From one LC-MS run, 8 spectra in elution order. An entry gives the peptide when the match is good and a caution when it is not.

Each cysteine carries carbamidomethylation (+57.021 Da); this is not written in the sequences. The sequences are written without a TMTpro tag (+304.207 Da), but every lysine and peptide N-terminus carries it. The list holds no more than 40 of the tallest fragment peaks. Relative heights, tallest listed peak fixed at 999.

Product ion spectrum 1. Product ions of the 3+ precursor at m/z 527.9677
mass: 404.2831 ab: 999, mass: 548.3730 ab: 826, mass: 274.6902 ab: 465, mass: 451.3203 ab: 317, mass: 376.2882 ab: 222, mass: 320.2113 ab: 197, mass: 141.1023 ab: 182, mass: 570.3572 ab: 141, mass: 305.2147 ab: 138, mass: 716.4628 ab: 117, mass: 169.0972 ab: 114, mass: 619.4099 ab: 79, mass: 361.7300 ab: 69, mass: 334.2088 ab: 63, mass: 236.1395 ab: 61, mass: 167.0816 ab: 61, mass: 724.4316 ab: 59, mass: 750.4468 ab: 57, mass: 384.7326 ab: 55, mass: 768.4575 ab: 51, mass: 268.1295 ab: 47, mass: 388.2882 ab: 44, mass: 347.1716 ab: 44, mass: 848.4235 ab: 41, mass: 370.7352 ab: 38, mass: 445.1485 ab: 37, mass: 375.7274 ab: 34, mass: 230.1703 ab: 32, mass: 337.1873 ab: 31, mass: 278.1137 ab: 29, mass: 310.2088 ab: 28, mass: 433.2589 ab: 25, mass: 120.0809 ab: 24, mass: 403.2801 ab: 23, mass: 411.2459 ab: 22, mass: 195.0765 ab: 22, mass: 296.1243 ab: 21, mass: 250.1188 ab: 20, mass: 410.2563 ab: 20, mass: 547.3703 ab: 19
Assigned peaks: 141.1023 [PA-CO internal]; 169.0972 [PA internal]; 274.6902 [y2++]; 305.2147 [tag ion]; 310.2088 [y3++]; 376.2882 [a1]; 404.2831 [b1]; 451.3203 [y1]; 548.3730 [y2]; 570.3572 [b3-H3PO4]; 619.4099 [y3]; 716.4628 [y4]; 768.4575 [b5-H3PO4]; 848.4235 [b5-H2O]
Sequence: VPS(ph)PTPAPK, very strong
PTMs: phosphorylation on S3; Intensity explained: 76%; Source protein: Serine/arginine repetitive matrix protein 2 (SRRM2, Q9UQ35); Taxon: Homo sapiens; Observed mass: 1580.881 Da

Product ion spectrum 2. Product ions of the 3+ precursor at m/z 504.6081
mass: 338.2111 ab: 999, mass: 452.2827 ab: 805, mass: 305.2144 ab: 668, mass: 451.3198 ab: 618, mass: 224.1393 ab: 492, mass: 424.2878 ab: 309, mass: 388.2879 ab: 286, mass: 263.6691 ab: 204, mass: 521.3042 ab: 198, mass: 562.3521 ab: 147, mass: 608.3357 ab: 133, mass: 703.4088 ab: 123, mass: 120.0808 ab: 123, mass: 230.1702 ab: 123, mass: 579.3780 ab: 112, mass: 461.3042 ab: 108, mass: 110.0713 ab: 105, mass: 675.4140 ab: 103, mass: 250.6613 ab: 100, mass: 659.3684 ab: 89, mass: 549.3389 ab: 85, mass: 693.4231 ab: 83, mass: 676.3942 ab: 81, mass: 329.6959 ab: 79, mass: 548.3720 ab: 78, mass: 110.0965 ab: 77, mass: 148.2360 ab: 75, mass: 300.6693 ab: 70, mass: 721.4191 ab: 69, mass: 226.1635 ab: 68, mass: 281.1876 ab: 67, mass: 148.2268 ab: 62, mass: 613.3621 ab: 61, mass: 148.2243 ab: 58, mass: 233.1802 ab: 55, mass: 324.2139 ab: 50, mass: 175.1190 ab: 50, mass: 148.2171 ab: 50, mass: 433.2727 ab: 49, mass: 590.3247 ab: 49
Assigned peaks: 120.0808 [Imm-F]; 226.1635 [y1++]; 305.2144 [tag ion]; 424.2878 [a1]; 451.3198 [y1]; 452.2827 [b1]; 521.3042 [b2-H3PO4]; 562.3521 [y2-NH3]; 579.3780 [y2]; 608.3357 [b3-H3PO4]; 675.4140 [y3-H2O]; 676.3942 [y3-NH3]; 693.4231 [y3]; 721.4191 [b4-H3PO4]
Sequence: FS(ph)SLNQK, moderate; alternatively FSS(ph)LNQK, very weak
Source protein: Phosphatidylinositide phosphatase SAC2 (INPP5F, Q9Y2H2); Taxon: Homo sapiens; Observed mass: 1510.802 Da

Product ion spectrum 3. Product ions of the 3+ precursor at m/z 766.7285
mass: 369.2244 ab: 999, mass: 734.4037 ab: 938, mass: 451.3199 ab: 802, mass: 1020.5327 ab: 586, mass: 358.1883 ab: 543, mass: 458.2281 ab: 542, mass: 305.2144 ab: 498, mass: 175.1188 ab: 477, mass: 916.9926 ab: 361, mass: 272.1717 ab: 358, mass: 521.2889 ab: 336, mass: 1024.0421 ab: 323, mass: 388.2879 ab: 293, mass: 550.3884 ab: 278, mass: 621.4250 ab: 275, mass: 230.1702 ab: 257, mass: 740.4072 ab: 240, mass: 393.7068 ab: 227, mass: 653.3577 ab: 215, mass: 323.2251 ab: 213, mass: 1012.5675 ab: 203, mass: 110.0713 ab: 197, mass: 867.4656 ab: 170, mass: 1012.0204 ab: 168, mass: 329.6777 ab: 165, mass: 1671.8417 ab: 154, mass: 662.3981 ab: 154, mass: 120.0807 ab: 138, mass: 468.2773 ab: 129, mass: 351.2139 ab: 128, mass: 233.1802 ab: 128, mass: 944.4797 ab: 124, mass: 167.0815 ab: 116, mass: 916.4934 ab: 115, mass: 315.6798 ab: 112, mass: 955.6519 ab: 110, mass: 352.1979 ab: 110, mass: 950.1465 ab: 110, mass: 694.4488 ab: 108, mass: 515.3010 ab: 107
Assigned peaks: 120.0807 [Imm-F]; 175.1188 [y1]; 272.1717 [y2]; 305.2144 [tag ion]; 351.2139 [y3-H2O]; 352.1979 [y3-NH3]; 369.2244 [y3]; 468.2773 [b1]; 515.3010 [y10-H3PO4++]; 653.3577 [b3]; 662.3981 [y6-H3PO4]; 944.4797 [b6]
Sequence: YGQFSGLNPGGRPIT(ph)PPR, very strong
PTMs: phosphorylation on T15; Intensity explained: 30%; Source protein: Serine/threonine-protein phosphatase PP1-alpha catalytic subunit (PPP1CA, P62136); Taxon: Homo sapiens; Observed mass: 2297.164 Da

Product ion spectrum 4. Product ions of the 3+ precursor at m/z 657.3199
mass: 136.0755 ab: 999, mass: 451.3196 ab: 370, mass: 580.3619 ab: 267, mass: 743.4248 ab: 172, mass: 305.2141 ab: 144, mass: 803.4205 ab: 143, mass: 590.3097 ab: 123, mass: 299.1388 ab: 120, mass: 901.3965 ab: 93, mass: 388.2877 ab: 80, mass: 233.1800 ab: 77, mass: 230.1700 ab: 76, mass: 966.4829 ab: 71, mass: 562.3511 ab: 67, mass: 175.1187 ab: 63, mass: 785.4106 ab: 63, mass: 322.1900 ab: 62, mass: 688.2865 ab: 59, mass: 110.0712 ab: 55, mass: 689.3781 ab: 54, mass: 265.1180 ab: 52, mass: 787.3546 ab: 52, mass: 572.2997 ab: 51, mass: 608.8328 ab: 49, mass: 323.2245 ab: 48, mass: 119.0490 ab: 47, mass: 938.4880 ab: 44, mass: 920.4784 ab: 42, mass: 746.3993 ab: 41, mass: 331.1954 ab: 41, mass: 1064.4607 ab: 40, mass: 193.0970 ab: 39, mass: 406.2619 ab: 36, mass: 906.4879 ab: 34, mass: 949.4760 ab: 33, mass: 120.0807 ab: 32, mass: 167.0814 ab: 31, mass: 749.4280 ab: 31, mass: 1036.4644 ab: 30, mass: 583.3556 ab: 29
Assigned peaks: 136.0755 [Imm-Y]; 305.2141 [tag ion]; 406.2619 [b1]; 451.3196 [y1]; 562.3511 [y2-H2O]; 580.3619 [y2]; 590.3097 [b3-H3PO4]; 688.2865 [b3]; 689.3781 [b4-H3PO4]; 743.4248 [y3]; 746.3993 [b5-H3PO4]; 787.3546 [b4]; 803.4205 [b6-H3PO4]; 901.3965 [b6]; 906.4879 [y4]; 966.4829 [b7-H3PO4]; 1036.4644 [a7]; 1064.4607 [b7]
Sequence: TS(ph)DVGGYYYEK, strong
PTMs: phosphorylation on S2; Intensity explained: 71%; Source protein: Microtubule-associated protein 1B (MAP1B, P46821); Taxon: Homo sapiens; Observed mass: 1968.938 Da

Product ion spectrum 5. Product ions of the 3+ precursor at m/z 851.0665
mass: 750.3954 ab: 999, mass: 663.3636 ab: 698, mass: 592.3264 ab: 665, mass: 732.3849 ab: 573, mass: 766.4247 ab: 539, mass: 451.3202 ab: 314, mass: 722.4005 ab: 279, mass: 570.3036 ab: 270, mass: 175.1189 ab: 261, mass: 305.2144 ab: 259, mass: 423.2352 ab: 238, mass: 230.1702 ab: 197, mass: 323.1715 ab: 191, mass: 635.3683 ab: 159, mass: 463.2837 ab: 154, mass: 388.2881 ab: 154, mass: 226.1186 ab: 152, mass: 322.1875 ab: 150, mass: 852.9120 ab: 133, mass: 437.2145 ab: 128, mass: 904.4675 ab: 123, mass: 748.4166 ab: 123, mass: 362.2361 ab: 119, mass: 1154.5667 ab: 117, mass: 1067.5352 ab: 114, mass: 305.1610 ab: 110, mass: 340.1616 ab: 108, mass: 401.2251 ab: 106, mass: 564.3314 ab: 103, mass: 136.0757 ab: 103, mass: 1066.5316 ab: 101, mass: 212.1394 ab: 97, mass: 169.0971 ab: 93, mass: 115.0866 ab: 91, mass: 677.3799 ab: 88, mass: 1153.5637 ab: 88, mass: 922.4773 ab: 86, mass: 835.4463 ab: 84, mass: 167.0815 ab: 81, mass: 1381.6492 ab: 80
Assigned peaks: 175.1189 [y1]; 226.1186 [PQ internal]; 305.1610 [y2-NH3]; 305.2144 [tag ion]; 322.1875 [y2]; 323.1715 [PPQ internal]; 340.1616 [PQN internal]; 362.2361 [b1]; 423.2352 [y3]; 437.2145 [PPQN internal]; 463.2837 [b2]; 564.3314 [a3]; 570.3036 [y4]; 592.3264 [b3]; 635.3683 [a4]; 663.3636 [b4]; 722.4005 [a5]; 732.3849 [b5-H2O]; 748.4166 [y6-H2O]; 750.3954 [b5]; 766.4247 [y6]; 835.4463 [y7-H3PO4]; 922.4773 [y8-H3PO4]; 1066.5316 [y10-H3PO4]; 1067.5352 [y10-H3PO4 13C]; 1153.5637 [y11-H3PO4]; 1154.5667 [y11-H3PO4 13C]; 1381.6492 [y13-H3PO4]
Sequence: GTEASPPQNNSGSSS(ph)PVFTFR, strong
PTMs: phosphorylation on S15; Intensity explained: 81%; Source protein: Calmodulin-regulated spectrin-associated protein 3 (CAMSAP3, Q9P1Y5); Taxon: Homo sapiens; Observed mass: 2550.178 Da

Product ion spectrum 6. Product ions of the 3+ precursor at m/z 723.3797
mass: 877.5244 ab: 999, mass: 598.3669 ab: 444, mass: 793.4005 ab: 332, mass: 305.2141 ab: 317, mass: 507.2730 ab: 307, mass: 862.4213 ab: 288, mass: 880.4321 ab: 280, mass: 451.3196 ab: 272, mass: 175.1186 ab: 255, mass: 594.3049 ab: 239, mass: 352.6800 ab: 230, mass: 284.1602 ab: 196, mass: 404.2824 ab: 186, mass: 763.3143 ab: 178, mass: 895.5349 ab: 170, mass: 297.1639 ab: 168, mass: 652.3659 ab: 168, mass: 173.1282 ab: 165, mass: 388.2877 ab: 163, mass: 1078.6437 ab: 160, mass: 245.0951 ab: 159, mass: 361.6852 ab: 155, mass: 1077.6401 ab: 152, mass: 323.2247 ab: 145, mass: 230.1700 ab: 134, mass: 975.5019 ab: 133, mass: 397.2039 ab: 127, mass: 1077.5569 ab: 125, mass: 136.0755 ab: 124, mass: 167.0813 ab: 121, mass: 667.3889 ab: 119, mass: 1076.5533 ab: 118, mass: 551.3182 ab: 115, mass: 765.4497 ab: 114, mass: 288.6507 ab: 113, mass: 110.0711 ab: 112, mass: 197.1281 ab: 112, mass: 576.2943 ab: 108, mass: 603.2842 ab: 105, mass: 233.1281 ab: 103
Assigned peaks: 175.1186 [y1]; 197.1281 [VP internal]; 305.2141 [tag ion]; 507.2730 [b2]; 576.2943 [b3-H2O]; 594.3049 [b3]; 598.3669 [y5]; 667.3889 [y6-H3PO4]; 793.4005 [b5]; 862.4213 [b6-H2O]; 877.5244 [y8-H3PO4]; 880.4321 [b6]; 975.5019 [y8]; 1076.5533 [b8-H2O]; 1077.5569 [b8-H2O 13C]; 1077.6401 [y10-H3PO4]; 1078.6437 [y10-H3PO4 13C]
Sequence: SDSQASLTVPLS(ph)PQVVR, very strong
PTMs: phosphorylation on S12; Intensity explained: 56%; Source protein: Guanine nucleotide exchange protein SMCR8 (SMCR8, Q8TEV9); Taxon: Homo sapiens; Observed mass: 2167.117 Da

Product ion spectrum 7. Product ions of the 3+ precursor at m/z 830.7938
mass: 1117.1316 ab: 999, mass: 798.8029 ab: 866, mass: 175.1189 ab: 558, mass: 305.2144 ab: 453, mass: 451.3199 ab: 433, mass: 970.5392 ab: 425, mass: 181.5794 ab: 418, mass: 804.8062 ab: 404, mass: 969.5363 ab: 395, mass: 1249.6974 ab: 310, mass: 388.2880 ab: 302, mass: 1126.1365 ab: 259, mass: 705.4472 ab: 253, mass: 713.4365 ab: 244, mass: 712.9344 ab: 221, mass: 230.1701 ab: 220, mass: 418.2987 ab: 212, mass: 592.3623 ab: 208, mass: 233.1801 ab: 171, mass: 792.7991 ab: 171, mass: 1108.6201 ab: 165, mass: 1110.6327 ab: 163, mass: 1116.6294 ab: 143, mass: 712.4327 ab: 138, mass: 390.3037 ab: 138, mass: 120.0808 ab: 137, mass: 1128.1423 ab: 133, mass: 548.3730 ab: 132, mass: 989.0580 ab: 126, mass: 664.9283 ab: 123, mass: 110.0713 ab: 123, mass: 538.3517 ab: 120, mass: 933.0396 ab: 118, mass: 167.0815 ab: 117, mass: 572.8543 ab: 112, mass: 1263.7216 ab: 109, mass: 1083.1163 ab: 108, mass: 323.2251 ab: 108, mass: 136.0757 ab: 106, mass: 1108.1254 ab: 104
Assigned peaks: 175.1189 [y1]; 305.2144 [tag ion]; 390.3037 [a1]; 418.2987 [b1]; 572.8543 [b8++]; 592.3623 [b3]; 705.4472 [b4]; 712.4327 [b11-H3PO4++]; 712.9344 [b11-H3PO4++ 13C]; 713.4365 [b11-H3PO4++ 13C2]; 969.5363 [y9]; 970.5392 [y9 13C]
Sequence: ISSLPVSRPIS(ph)PSPSAILER, strong
PTMs: phosphorylation on S11; Intensity explained: 33%; Source protein: Sickle tail protein homolog (KIAA1217, Q5T5P2); Taxon: Homo sapiens; Observed mass: 2489.360 Da

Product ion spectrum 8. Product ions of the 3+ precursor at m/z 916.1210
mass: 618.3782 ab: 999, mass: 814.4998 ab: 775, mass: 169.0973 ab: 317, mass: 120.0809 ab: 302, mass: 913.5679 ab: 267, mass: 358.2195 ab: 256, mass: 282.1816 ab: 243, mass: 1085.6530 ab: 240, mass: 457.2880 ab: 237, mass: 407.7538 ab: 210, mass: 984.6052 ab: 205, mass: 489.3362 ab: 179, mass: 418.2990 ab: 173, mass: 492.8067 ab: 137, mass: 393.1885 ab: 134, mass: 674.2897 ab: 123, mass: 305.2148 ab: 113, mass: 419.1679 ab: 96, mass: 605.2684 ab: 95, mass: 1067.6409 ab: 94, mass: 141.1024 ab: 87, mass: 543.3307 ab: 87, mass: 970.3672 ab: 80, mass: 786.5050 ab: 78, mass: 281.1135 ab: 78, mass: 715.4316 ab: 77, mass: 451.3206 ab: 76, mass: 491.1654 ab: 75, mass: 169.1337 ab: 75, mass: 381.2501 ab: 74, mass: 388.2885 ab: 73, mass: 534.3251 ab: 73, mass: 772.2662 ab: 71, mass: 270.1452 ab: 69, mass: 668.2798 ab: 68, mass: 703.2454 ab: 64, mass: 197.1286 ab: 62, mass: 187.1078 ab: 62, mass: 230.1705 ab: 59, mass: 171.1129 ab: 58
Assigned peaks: 169.0973 [y2-H2O]; 169.1337 [PV-CO internal]; 171.1129 [VA internal]; 187.1078 [y2]; 197.1286 [PV internal]; 270.1452 [ATP internal]; 282.1816 [PAL internal]; 305.2148 [tag ion]; 381.2501 [PALV internal]; 393.1885 [y4-H3PO4]; 418.2990 [b1]; 489.3362 [b2]; 491.1654 [y4]; 605.2684 [y6-H3PO4]; 618.3782 [b3]; 703.2454 [y6]; 715.4316 [b4]; 772.2662 [y7-H3PO4]; 786.5050 [a5]; 814.4998 [b5]; 913.5679 [b6]; 970.3672 [y9-H3PO4]; 984.6052 [b7]; 1067.6409 [b8-H2O]; 1085.6530 [b8]
Sequence: LAEPVVATPALVAAAPTS(ph)PDHS(ph)PA, strong
PTMs: phosphorylation on S18 and phosphorylation on S22; Intensity explained: 70%; Source protein: Voltage-dependent calcium channel beta subunit-associated regulatory protein (CBARP, Q8N350); Taxon: Homo sapiens; Observed mass: 2745.341 Da

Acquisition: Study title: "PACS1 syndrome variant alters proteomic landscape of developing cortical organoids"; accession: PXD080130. Sampled organism(s): Homo sapiens. Experimental condition: material: cortical organoids. Digestion was done with trypsin. Acquisition: HCD on Orbitrap Fusion Lumos.